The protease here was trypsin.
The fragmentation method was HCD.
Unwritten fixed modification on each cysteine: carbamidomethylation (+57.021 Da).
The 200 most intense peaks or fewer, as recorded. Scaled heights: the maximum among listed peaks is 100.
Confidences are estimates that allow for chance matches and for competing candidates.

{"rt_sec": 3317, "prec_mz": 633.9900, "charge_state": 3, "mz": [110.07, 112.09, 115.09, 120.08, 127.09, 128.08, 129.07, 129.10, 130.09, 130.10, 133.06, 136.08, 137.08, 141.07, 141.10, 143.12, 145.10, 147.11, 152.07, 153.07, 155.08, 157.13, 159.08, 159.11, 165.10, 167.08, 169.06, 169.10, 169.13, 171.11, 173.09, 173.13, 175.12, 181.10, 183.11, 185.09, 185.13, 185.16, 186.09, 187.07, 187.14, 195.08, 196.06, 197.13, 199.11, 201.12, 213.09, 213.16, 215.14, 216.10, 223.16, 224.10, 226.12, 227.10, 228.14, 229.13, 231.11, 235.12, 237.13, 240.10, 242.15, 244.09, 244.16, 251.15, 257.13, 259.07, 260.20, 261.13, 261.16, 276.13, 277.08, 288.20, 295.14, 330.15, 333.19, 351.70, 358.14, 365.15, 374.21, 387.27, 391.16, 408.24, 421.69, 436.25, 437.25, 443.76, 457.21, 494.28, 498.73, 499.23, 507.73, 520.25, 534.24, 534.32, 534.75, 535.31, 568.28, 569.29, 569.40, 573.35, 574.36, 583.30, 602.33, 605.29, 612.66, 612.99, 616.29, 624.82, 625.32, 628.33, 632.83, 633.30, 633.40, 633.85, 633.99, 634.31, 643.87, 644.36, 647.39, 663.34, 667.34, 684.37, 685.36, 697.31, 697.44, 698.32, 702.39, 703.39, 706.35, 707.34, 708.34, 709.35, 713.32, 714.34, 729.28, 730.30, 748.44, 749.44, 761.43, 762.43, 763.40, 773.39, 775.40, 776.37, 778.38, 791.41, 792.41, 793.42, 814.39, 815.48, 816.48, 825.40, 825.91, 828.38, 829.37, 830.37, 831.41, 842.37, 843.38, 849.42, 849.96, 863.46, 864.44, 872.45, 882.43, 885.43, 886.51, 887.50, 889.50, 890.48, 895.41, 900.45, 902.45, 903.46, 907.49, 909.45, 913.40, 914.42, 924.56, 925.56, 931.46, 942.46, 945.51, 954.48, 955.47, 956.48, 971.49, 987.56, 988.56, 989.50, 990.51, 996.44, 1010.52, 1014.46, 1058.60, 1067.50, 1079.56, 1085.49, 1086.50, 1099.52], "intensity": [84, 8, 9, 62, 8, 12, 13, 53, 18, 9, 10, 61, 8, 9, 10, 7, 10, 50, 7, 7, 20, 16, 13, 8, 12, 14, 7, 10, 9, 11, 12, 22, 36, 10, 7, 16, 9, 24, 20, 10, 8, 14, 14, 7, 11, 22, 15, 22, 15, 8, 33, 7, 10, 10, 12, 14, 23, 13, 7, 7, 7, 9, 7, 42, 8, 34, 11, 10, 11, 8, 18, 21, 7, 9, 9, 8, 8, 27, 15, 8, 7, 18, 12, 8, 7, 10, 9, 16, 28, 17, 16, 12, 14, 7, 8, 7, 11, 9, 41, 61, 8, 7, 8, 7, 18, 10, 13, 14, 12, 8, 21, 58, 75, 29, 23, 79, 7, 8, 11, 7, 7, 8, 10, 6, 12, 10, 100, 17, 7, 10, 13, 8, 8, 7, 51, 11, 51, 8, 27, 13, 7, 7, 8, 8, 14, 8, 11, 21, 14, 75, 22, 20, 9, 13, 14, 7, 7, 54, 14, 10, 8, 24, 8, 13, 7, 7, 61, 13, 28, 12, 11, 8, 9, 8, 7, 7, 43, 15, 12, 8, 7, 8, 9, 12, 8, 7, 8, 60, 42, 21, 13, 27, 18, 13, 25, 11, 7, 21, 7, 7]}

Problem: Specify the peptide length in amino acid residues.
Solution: Residue count: 17.

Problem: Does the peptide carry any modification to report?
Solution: Yes, namely oxidation on M4.

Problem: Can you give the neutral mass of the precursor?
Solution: Taking the proton mass 1.00728 off the m/z and then multiplying by 3 gives 1898.948 Da.

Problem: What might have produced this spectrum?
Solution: HLTM(ox)DDLATALEGNRVK (confidence 99%)

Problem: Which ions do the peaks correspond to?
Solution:
- immonium H, 110.07
- immonium R-17, 112.09
- y1-18, 129.10
- y1-17, 130.09
- AT-28 internal, 145.10
- y1, 147.11
- AT-18 internal, 155.08
- LA-28 internal, 157.13
- EG-28 internal, 159.08
- EG-18 internal, 169.06
- AT internal, 173.09
- LA internal, 185.13
- EG internal, 187.07
- LT-28 internal, 187.14
- LT-18 internal, 197.13
- LT internal, 215.14
- a2, 223.16
- b2, 251.15
- y6^2, 351.70
- b6^2, 365.15
- y7^2, 408.24
- b7^2, 421.69
- y8^2, 443.76
- b8^2, 457.21
- y9^2, 494.28
- b9-18^2, 498.73
- b9-18^2+i, 499.23
- b9^2, 507.73
- b10-18^2, 534.24
- b10-18^2+i, 534.75
- y5, 573.35
- y5+i, 574.36
- p-64^3, 612.66
- p-64^3+i, 612.99
- p^3, 633.99
- y12^2, 643.87
- y6-18, 684.37
- y6-17, 685.36
- y6, 702.39
- y6+i, 703.39
- b6, 729.28
- b7-64, 778.38
- y7, 815.48
- y7+i, 816.48
- y15^2, 825.40
- b7, 842.37
- b7+i, 843.38
- y8, 886.51
- b8-18, 895.41
- b8, 913.40
- y9, 987.56
- y9+i, 988.56
- b9-18, 996.44
- b9, 1014.46
- y10, 1058.60
- b10-18, 1067.50
- b10, 1085.49
Further peaks fit a co-eluting peptide: AGGAFDPYTLVR/2 at m/z 633.83, with b2 129.07, y1 175.12, b3 186.09, b4 257.13, y3 387.27, y6 748.44, y7 863.46